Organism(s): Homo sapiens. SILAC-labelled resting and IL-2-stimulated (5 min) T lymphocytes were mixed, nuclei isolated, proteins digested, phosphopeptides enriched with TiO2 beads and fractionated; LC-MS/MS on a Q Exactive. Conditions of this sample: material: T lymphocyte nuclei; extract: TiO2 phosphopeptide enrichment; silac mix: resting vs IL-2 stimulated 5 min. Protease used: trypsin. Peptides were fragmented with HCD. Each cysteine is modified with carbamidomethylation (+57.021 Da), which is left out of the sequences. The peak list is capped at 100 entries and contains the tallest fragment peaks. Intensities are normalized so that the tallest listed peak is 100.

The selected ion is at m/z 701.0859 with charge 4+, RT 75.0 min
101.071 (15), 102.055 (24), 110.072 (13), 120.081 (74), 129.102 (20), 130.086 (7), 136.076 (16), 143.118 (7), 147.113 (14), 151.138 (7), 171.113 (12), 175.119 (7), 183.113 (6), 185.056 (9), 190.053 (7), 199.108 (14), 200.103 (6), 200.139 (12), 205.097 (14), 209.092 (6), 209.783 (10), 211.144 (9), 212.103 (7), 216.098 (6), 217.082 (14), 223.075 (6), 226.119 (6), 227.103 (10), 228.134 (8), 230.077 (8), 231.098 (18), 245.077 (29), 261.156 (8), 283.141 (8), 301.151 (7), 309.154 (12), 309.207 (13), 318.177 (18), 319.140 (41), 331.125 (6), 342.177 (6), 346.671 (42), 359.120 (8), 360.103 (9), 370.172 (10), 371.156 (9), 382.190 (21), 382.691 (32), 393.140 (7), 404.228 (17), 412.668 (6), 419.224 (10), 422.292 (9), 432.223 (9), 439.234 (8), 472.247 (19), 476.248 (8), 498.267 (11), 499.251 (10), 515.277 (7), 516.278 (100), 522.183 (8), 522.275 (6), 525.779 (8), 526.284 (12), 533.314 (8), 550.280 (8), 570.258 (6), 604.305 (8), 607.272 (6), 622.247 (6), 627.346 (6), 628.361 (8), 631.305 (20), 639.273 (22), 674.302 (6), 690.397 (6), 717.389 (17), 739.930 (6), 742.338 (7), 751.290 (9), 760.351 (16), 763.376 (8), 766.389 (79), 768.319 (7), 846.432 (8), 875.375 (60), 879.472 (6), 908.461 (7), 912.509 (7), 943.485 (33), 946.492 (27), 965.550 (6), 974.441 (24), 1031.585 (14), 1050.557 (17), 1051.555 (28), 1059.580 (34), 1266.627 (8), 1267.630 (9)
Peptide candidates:
* FGNICVVRLPPNTNDEVDEDPTGNK picked at isotope +1	0.85
PTMs: only the fixed ones
Calculated mass: 2799.3134 Da
Share of listed intensity explained: 46%
Measured neutral mass: 2800.314 Da (M+1 peak)
Residues whose order the peaks leave open: F1-G2, C5-R8, N12-E16
Annotation: y1 = 147.11, y2 = 261.16, y3 = 318.18, y4 = 419.22, y5 = 516.28, y6 = 631.31, y7 = 760.35, y8 = 875.38, y9 = 974.44, b2 = 205.10, b3 = 319.14, b4 = 432.22, b8 = 946.49, b9 = 1059.58, b11²⁺ = 627.35, y1-H2O = 129.10, y1-NH3 = 130.09, y3-NH3 = 301.15, y5-H2O = 498.27, y5-NH3 = 499.25, y7-H2O = 742.34, b6-NH3 = 674.30, a4 = 404.23, a9 = 1031.59, int PPN = 309.15, int TND = 331.13, int NDE = 359.12, int DED = 360.10, int PTGN = 370.17, int DPTG = 371.16, int CVVR = 515.28, int PPNTND = 639.27, E immonium = 102.06, F immonium = 120.08